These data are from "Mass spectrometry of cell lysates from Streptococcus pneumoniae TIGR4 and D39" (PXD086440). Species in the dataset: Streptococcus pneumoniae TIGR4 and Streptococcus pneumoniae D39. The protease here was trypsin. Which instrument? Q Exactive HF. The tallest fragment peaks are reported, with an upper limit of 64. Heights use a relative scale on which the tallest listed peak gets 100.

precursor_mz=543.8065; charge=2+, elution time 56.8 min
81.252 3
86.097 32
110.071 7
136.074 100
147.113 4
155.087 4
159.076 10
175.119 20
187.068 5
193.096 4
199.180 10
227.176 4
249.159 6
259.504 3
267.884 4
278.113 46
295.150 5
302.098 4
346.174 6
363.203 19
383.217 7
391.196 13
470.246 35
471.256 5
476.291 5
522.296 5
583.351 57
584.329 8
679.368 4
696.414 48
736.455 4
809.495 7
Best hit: GGYILLSAHR [0.99]
PTMs: none
Molecular formula: C49H79N15O13
Precursor mass error: +0.2 ppm
Bond coverage: 5 of 9
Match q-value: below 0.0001
Protein: UDP-N-acetylglucosamine 2-epimerase (cps4L, A0A0H2UNJ4)
Location: 211-220
Organism: Streptococcus pneumoniae
Order not shown by the fragments: G1-Y3, A8-H9
Fragment ions:
81.252 3 unknown
86.097 32 immonium L/I
110.071 7 immonium H
136.074 100 immonium Y
147.113 4 unknown
155.087 4 unknown
159.076 10 internal SA
175.119 20 y1
187.068 5 unknown
193.096 4 unknown
199.180 10 internal IL-CO
227.176 4 internal IL
249.159 6 unknown
259.504 3 unknown
267.884 4 unknown
278.113 46 b3
295.150 5 y2-NH3
302.098 4 unknown
346.174 6 unknown
363.203 19 a4
383.217 7 y3
391.196 13 b4
470.246 35 y4
471.256 5 unknown
476.291 5 unknown
522.296 5 unknown
583.351 57 unknown
584.329 8 unknown
679.368 4 unknown
696.414 48 y6
736.455 4 unknown
809.495 7 y7